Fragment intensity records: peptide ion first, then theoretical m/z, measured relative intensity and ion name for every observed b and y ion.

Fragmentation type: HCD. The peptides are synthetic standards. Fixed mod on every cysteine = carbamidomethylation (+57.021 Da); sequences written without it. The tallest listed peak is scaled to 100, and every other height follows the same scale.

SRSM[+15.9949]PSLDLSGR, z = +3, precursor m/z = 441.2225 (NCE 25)
175.119 3 y1
216.632 3 y4 2+
232.140 7 y2
239.608 6 b4 2+
244.140 2 b2
274.145 1 y5 2+
288.134 2 b5 2+
319.172 35 y3
330.687 1 y6 2+
331.172 4 b3
331.650 42 b6 2+
388.192 8 b7 2+
422.730 7 y8 2+
432.257 43 y4
445.705 6 b8 2+
478.208 51 b4
502.247 1 b9 2+
547.283 100 y5
660.367 59 y6
662.293 18 b6
747.400 6 y7
775.377 5 b7
844.452 4 y8
890.404 13 b8

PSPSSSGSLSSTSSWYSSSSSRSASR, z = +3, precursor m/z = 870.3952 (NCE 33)
175.119 27 y1
185.092 56 b2
818.372 18 y15 2+
861.888 52 y16 2+
905.404 100 y17 2+
961.946 44 y18 2+
1005.462 34 y19 2+
1033.972 42 y20 2+
1077.488 73 y21 2+
1121.004 72 y22 2+
1164.520 63 y23 2+
1213.047 71 y24 2+
1256.563 31 y25 2+

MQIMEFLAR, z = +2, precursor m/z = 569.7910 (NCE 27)
175.119 3 y1
246.156 4 y2
260.106 83 b2
359.240 4 y3
373.190 19 b3
383.699 1 y6 2+
440.241 1 y7 2+
504.271 3 y8 2+
506.309 13 y4
633.273 1 b5
635.351 22 y5
766.392 60 y6
780.342 1 b6
879.476 100 y7
893.426 1 b7
1007.534 7 y8

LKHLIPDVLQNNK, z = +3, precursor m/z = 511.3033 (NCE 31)
147.113 33 y1
242.186 4 b2
261.156 10 y2
303.210 16 b5 2+
308.674 19 y5 2+
375.199 28 y3
379.245 7 b3
409.250 21 b7 2+
458.784 30 b8 2+
464.248 100 y8 2+
492.329 49 b4
503.257 63 y4
577.332 22 y10 2+
605.413 66 b5
616.341 83 y5
715.410 27 y6
817.493 11 b7
830.437 31 y7
916.561 16 b8
927.489 32 y8

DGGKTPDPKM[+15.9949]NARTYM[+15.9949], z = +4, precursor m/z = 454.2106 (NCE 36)
166.053 82 y1
173.056 16 b2
230.077 3 b3
230.114 2 b5 2+
278.640 6 b6 2+
329.117 8 y2
336.153 5 b7 2+
358.172 49 b4
381.848 20 y9 3+
448.727 3 b9 2+
452.541 4 y11 3+
459.220 83 b5
462.226 3 b13 3+
523.742 12 y8 2+
528.922 5 y13 3+
550.263 5 b15 3+
556.273 36 b6
572.268 68 y9 2+
586.265 15 y4
657.302 5 y5
671.299 100 b7
678.308 6 y11 2+
728.832 5 y12 2+
743.359 3 b14 2+
771.345 4 y6
918.381 4 y7

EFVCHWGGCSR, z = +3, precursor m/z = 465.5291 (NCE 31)
175.119 5 y1
262.151 5 y2
277.118 3 b2
361.656 1 y6 2+
422.182 5 y3
430.181 59 b6 2+
430.185 59 y7 2+
479.203 16 y4
510.200 95 y8 2+
536.217 84 b4
536.225 84 y5
559.735 34 y9 2+
633.269 4 y10 2+
722.304 100 y6
859.356 21 b6
859.363 21 y7
1019.393 1 y8

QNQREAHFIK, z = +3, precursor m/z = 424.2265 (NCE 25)
147.113 100 y1
260.197 12 y2
308.184 25 y5 2+
407.265 29 y3
432.707 33 b7 2+
506.241 42 b8 2+
514.785 27 y8 2+
544.324 9 y4
562.783 23 b9 2+
571.807 39 y9 2+
727.348 8 b6

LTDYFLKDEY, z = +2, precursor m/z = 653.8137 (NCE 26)
182.081 53 y1
215.139 73 b2
330.166 45 b3
407.703 1 y6 2+
489.234 3 y7 2+
493.229 15 b4
498.755 2 b8 2+
546.748 1 y8 2+
554.246 62 y4
563.277 9 b9 2+
597.272 5 y9 2+
640.298 18 b5
667.330 65 y5
753.382 9 b6
814.398 70 y6
881.477 2 b7
977.461 41 y7
996.504 12 b8
1092.488 100 y8
1125.546 38 b9
1193.536 38 y9

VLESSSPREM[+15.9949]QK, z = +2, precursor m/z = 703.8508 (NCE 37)
147.113 12 y1
213.160 100 b2
275.171 4 y2
342.202 12 b3
402.705 3 y6 2+
422.207 4 y3
429.234 4 b4
446.221 4 y7 2+
489.737 4 y8 2+
533.253 22 y9 2+
597.775 21 y10 2+
654.317 18 y11 2+
707.350 2 y5
804.403 28 y6
891.435 19 y7
978.467 21 y8
985.495 9 b9
1065.499 48 y9
1132.530 2 b10
1194.542 47 y10
1260.589 2 b11
1307.626 7 y11

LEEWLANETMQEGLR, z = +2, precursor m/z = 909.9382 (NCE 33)
175.119 13 y1
243.134 52 b2
288.203 2 y2
345.224 22 y3
372.177 44 b3
474.267 10 y4
482.232 3 y8 2+
558.256 19 b4
602.326 11 y5
631.314 1 y11 2+
671.340 7 b5
724.354 1 y12 2+
733.366 14 y6
742.377 3 b6
834.414 35 y7
856.420 1 b7
963.456 21 y8
985.463 1 b8
1077.499 54 y9
1148.536 100 y10
1261.620 41 y11
1447.700 11 y12
1576.742 5 y13